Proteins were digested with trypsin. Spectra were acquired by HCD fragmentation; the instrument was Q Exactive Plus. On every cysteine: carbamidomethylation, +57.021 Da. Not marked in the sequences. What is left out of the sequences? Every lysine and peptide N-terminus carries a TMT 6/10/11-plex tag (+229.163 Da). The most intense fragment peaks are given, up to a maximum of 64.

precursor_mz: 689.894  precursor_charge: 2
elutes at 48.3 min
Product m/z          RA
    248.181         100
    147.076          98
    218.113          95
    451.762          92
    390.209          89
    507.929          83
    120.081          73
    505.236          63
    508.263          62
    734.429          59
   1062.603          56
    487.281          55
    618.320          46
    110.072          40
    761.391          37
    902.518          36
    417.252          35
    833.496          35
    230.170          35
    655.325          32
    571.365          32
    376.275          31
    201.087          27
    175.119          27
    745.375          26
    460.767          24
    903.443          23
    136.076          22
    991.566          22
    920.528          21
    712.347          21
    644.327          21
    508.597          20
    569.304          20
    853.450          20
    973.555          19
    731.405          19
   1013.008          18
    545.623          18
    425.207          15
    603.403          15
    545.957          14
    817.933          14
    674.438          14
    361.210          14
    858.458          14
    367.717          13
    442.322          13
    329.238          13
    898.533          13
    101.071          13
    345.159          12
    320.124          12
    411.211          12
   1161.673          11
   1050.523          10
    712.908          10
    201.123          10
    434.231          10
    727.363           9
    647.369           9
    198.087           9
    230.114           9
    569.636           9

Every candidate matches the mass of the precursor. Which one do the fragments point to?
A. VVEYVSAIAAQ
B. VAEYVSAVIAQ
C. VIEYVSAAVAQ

VIEYVSAAVAQ, labeled C. Tally of matched b and y ions: 4 for A, 4 for B and 11 for C.

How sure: 99%
Identified fragments: imm Q = 101.071, imm Y = 136.076, y(1) = 147.076, y(2)-NH3 = 201.087, y(2) = 218.113, internal-SAA = 230.114, intact tag = 230.170, b(1) = 329.238, b(2) = 442.322, b(3) = 571.365, b(4) = 734.429, b(5) = 833.496, b(6)-H2O = 902.518, b(6) = 920.528, b(7)-H2O = 973.555, b(7) = 991.566, b(8) = 1062.603, b(9) = 1161.673